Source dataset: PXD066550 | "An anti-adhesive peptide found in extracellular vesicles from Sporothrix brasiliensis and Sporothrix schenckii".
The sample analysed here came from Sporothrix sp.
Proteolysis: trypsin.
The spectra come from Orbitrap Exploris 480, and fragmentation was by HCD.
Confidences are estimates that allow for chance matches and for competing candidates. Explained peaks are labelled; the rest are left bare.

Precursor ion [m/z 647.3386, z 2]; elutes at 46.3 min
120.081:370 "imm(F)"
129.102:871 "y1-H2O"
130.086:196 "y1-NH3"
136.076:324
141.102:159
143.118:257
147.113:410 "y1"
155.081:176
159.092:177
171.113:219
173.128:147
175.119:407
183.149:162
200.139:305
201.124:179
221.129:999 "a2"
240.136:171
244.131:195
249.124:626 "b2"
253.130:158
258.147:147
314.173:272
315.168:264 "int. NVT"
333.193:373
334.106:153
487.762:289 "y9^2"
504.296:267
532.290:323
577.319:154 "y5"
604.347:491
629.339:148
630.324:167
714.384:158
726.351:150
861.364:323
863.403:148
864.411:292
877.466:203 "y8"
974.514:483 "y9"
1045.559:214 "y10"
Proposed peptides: {"TFAPSNVTTEVK": "fairly high, 90%"}
Mods: none | Calculated monoisotopic mass: 1292.6612 Da | Precursor mass error: +1.1 ppm | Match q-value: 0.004 | Observed mass: 1292.663 Da | Order not shown by the fragments: T1-F2, S5-V7, T8-V11